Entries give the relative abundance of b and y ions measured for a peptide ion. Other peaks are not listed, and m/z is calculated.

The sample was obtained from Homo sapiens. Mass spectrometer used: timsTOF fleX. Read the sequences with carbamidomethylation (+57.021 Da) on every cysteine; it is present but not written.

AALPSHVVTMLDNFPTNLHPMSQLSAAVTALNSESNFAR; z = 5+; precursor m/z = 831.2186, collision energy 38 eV
m/z: 675.348; intensity: 35.2; ion: b13++ / m/z: 723.342; intensity: 33.0; ion: y6+ / m/z: 810.374; intensity: 58.3; ion: y7+
m/z: 825.926; intensity: 57.1; ion: y16++ / m/z: 876.494; intensity: 51.7; ion: b9+ / m/z: 924.417; intensity: 94.5; ion: y8+
m/z: 933.471; intensity: 36.3; ion: y18++ / m/z: 961.496; intensity: 42.8; ion: b18++ / m/z: 998.991; intensity: 60.4; ion: y19++
m/z: 1007.534; intensity: 100.0; ion: b10+ / m/z: 1030.025; intensity: 73.6; ion: b19++ / m/z: 1037.501; intensity: 11.0; ion: y9+
m/z: 1108.538; intensity: 38.5; ion: y10+ / m/z: 1120.618; intensity: 15.4; ion: b11+ / m/z: 1209.586; intensity: 62.6; ion: y11+
m/z: 1614.831; intensity: 11.0; ion: b31++

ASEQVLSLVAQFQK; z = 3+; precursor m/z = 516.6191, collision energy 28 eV
m/z: 515.246; intensity: 72.7; ion: b5+ / m/z: 550.298; intensity: 39.4; ion: y4+ / m/z: 833.488; intensity: 15.1; ion: y7+
m/z: 920.520; intensity: 45.5; ion: y8+ / m/z: 927.515; intensity: 100.0; ion: b9+ / m/z: 1033.604; intensity: 51.5; ion: y9+

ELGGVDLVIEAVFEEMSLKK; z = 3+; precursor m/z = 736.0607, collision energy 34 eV
m/z: 684.356; intensity: 29.5; ion: b7+ / m/z: 875.968; intensity: 89.7; ion: y15++ / m/z: 925.503; intensity: 100.0; ion: y16++
m/z: 954.013; intensity: 79.5; ion: y17++ / m/z: 982.524; intensity: 91.0; ion: y18++ / m/z: 1011.518; intensity: 82.0; ion: y8+
m/z: 1039.066; intensity: 84.6; ion: y19++ / m/z: 1110.586; intensity: 39.7; ion: y9+ / m/z: 1181.623; intensity: 41.0; ion: y10+

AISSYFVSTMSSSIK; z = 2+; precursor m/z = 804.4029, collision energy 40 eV
m/z: 522.256; intensity: 42.6; ion: b5+ / m/z: 840.413; intensity: 61.7; ion: y8+ / m/z: 855.425; intensity: 19.1; ion: b8+
m/z: 939.482; intensity: 67.8; ion: y9+ / m/z: 1086.550; intensity: 100.0; ion: y10+

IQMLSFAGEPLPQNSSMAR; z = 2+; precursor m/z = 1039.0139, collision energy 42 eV
m/z: 890.415; intensity: 13.3; ion: y8+ / m/z: 977.476; intensity: 68.0; ion: b9+ / m/z: 1100.552; intensity: 61.3; ion: y10+
m/z: 1187.613; intensity: 37.3; ion: b11+ / m/z: 1286.616; intensity: 100.0; ion: y12+

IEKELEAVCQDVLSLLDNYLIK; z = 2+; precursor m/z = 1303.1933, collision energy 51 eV
m/z: 742.398; intensity: 46.4; ion: b6+ / m/z: 878.498; intensity: 100.0; ion: y7+ / m/z: 912.504; intensity: 29.0; ion: b8+
m/z: 1078.614; intensity: 91.3; ion: y9+ / m/z: 1290.767; intensity: 34.8; ion: y11+

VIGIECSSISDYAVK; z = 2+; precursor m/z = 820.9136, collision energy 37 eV
m/z: 795.425; intensity: 100.0; ion: y7+ / m/z: 882.457; intensity: 49.4; ion: y8+ / m/z: 959.487; intensity: 13.3; ion: b9+
m/z: 969.489; intensity: 56.6; ion: y9+ / m/z: 1161.546; intensity: 25.3; ion: b11+

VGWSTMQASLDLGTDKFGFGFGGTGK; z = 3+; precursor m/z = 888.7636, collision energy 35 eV
m/z: 770.383; intensity: 100.0; ion: y8+ / m/z: 861.392; intensity: 13.3; ion: b8+ / m/z: 902.449; intensity: 85.5; ion: y18++
m/z: 937.968; intensity: 57.8; ion: y19++ / m/z: 974.473; intensity: 14.5; ion: y10+ / m/z: 1001.997; intensity: 79.5; ion: y20++
m/z: 1021.488; intensity: 54.2; ion: b19++ / m/z: 1067.517; intensity: 34.9; ion: y21++ / m/z: 1118.041; intensity: 86.8; ion: y22++
m/z: 1176.535; intensity: 45.8; ion: b11+

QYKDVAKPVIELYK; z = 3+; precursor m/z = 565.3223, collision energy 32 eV
m/z: 552.303; intensity: 69.7; ion: y4+ / m/z: 861.508; intensity: 74.2; ion: y7+ / m/z: 930.504; intensity: 100.0; ion: b8+
m/z: 989.603; intensity: 87.9; ion: y8+ / m/z: 1060.640; intensity: 31.8; ion: y9+

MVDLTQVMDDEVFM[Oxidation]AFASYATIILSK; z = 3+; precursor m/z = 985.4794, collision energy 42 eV
m/z: 908.545; intensity: 22.4; ion: y8+ / m/z: 918.442; intensity: 22.4; ion: b8+ / m/z: 995.577; intensity: 100.0; ion: y9+
m/z: 1066.614; intensity: 46.9; ion: y10+

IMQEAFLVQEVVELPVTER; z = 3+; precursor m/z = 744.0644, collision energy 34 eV
m/z: 843.457; intensity: 34.4; ion: y7+ / m/z: 932.491; intensity: 41.0; ion: b8+ / m/z: 942.525; intensity: 65.6; ion: y8+
m/z: 1041.594; intensity: 34.4; ion: y9+ / m/z: 1060.550; intensity: 18.0; ion: b9+ / m/z: 1189.592; intensity: 100.0; ion: b10+

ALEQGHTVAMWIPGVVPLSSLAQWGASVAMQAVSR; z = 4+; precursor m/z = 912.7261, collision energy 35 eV
m/z: 731.367; intensity: 43.0; ion: y14++ / m/z: 737.358; intensity: 8.8; ion: b7+ / m/z: 762.393; intensity: 46.5; ion: y7+
m/z: 831.425; intensity: 63.1; ion: y16++ / m/z: 861.461; intensity: 8.8; ion: y8+ / m/z: 907.463; intensity: 24.6; ion: b9+
m/z: 931.483; intensity: 31.6; ion: y18++ / m/z: 948.493; intensity: 76.3; ion: y9+ / m/z: 950.511; intensity: 42.1; ion: b18++
m/z: 980.009; intensity: 100.0; ion: y19++ / m/z: 1019.530; intensity: 67.5; ion: y10+ / m/z: 1029.544; intensity: 45.6; ion: y20++
m/z: 1038.504; intensity: 32.4; ion: b10+ / m/z: 1076.552; intensity: 37.7; ion: y11+ / m/z: 1094.085; intensity: 26.3; ion: b21++
m/z: 1107.589; intensity: 29.0; ion: y22++ / m/z: 1156.115; intensity: 45.6; ion: y23++ / m/z: 1193.633; intensity: 43.8; ion: b23++
m/z: 1224.583; intensity: 37.7; ion: b11+ / m/z: 1262.631; intensity: 71.0; ion: y12+

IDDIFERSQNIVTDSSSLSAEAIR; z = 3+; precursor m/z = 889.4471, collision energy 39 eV
m/z: 733.340; intensity: 4.5; ion: b6+ / m/z: 846.468; intensity: 20.3; ion: y8+ / m/z: 889.441; intensity: 100.0; ion: b7+
m/z: 889.450; intensity: 35.0; ion: y17++ / m/z: 933.500; intensity: 19.9; ion: y9+ / m/z: 1020.532; intensity: 8.1; ion: y10+
m/z: 1135.559; intensity: 20.3; ion: y11+ / m/z: 1219.612; intensity: 8.1; ion: y22++ / m/z: 1236.607; intensity: 12.2; ion: y12+